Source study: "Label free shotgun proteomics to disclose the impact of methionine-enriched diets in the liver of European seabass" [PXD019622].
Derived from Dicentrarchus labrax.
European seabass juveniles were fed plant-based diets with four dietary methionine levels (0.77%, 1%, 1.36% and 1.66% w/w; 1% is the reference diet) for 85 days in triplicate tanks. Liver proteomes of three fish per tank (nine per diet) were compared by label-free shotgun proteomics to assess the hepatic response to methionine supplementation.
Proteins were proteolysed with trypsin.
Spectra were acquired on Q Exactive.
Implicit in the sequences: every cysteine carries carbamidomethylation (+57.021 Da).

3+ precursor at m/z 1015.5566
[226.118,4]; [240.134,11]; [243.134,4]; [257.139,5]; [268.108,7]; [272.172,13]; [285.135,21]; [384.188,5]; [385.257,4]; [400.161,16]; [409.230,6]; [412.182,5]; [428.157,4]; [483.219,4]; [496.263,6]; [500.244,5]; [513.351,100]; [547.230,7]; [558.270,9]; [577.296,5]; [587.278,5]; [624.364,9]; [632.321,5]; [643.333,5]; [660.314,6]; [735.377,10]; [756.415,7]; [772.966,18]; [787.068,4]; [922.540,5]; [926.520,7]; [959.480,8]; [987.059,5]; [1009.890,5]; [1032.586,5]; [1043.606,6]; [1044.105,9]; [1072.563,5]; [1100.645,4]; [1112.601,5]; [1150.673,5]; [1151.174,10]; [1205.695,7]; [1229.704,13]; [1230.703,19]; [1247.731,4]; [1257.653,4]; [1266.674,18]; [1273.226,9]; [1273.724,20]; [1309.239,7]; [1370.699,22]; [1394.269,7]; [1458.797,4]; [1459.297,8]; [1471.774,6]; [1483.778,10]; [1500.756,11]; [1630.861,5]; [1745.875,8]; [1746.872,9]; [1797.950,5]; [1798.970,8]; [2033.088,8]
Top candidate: KEGNASGTTLLEALDAILPPARPTDKPLR
Certainty: fairly high
Modified residues: none; Chemical formula: C133H226N38O43; Theoretical neutral mass: 3043.6666 Da; Backbone bonds with an ion: 12 of 28
Ions assigned:
b2-H2O: 240.134
LE internal: 243.134
b6-H2O++: 285.135
y3: 385.257
b4-NH3: 412.182
b5-NH3: 483.219
b5: 500.244
y4: 513.351
b6: 587.278
y11++: 624.364
y14++: 772.966
y17++: 922.540
b10: 959.480
y18++: 987.059
parent-NH3+++: 1009.890
y19++: 1043.606
y19++ M+1: 1044.105
b11: 1072.563
y10: 1150.673
y23++: 1229.704
y11-NH3: 1230.703
y11: 1247.731
b25-H2O++: 1257.653
b25++: 1266.674
y24++: 1273.226
y24++ M+1: 1273.724
y27++: 1394.269
y28++: 1458.797
y28++ M+1: 1459.297
b15: 1500.756
b18: 1797.950